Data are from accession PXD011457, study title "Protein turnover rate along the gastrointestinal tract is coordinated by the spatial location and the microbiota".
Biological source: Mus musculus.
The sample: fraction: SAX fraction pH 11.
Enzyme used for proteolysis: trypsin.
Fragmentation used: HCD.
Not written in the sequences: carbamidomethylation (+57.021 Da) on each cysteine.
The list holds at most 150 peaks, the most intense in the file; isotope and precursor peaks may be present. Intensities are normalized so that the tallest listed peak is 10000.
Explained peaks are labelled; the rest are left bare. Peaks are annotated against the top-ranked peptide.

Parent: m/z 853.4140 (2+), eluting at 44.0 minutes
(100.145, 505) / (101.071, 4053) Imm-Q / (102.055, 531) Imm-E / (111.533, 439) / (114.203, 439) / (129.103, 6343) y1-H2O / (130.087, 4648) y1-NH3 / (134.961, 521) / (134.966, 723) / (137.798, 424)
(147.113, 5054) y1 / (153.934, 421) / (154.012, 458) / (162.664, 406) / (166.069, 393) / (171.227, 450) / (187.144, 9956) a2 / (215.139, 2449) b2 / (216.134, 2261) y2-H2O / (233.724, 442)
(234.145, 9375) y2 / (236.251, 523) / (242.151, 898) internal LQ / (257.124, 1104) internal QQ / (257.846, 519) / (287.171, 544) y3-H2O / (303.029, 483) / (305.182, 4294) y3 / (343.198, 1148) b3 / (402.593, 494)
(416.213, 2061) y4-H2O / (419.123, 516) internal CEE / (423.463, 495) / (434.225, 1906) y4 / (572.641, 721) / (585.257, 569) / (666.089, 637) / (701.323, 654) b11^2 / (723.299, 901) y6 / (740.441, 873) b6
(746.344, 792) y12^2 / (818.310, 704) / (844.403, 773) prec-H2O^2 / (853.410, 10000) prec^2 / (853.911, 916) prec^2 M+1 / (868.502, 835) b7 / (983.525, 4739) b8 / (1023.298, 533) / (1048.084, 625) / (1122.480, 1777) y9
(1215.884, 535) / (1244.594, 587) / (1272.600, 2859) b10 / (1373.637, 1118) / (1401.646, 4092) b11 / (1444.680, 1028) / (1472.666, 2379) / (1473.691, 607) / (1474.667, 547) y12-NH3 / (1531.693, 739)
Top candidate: TLQQLRQDCEEASK
Posterior probability: 0.99
Mods: only the fixed ones
Calculated mass: 1704.8101 Da
Precursor error: +2.0 ppm
Explained intensity: 82%
Backbone bonds with an ion: 10 of 13
From protein: Cingulin (Cgn, P59242)
Position in protein: 677-690
Taxon: Mus musculus
Order not fixed by the main ion series: T1-L2, Q4-L5, C9-E10